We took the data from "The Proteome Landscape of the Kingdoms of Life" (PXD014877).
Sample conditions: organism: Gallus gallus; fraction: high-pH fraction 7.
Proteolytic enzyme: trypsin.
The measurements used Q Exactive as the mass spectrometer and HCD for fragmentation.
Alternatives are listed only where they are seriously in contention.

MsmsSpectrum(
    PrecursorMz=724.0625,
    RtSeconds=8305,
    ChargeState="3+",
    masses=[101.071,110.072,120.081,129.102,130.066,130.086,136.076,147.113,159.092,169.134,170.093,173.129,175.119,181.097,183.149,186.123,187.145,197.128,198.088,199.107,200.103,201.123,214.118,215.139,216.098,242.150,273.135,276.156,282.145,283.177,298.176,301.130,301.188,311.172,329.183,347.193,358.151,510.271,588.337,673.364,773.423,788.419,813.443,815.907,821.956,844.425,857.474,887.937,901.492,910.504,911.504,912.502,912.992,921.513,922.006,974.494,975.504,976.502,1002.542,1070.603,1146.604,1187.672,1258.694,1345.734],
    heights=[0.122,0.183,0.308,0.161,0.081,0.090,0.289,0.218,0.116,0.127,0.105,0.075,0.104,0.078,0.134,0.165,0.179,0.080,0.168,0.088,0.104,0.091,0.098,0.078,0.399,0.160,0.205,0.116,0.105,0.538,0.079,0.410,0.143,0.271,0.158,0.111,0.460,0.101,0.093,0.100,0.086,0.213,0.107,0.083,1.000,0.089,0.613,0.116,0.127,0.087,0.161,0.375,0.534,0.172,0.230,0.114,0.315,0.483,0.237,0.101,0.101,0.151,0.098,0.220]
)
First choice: GGTIQAPTVSAK(+57.02)TIAEQLAEK
Confidence: fairly confident
PTMs: carbamidomethylation on K12 | Source protein: Probable ATP-dependent RNA helicase DDX46 (DDX46, E1BSC0) | Protein positions: 895-915 | Measured neutral mass: 2169.166 Da | Order not shown by the fragments: G1-T3, T8-V9, A15-E16, Q17-L18
Fragment ions: [(101.071, "imm Q"), (129.102, "y1-18"), (130.066, "y2-17(2+)"), (130.086, "y1-17"), (147.113, "y1"), (173.129, "int(TV-28)"), (181.097, "int(PT-18)"), (187.145, "int(TI-28)"), (197.128, "int(TI-18)"), (198.088, "b3-18"), (199.107, "int(PT)"), (200.103, "int(QA)"), (201.123, "int(TV)"), (215.139, "int(TI)"), (216.098, "b3"), (242.150, "int(IQ)"), (276.156, "y2"), (298.176, "int(PTV)"), (301.188, "a4"), (311.172, "b4-18"), (329.183, "b4"), (347.193, "y3"), (510.271, "b6-18"), (588.337, "y5"), (673.364, "y12(2+)"), (773.423, "y14(2+)"), (788.419, "y7"), (813.443, "y15-17(2+)"), (821.956, "y15(2+)"), (857.474, "y16(2+)"), (901.492, "y8"), (912.502, "b18(2+)"), (912.992, "y17-17(2+)"), (921.513, "y17(2+)"), (1002.542, "y9"), (1187.672, "y10"), (1258.694, "y11"), (1345.734, "y12")]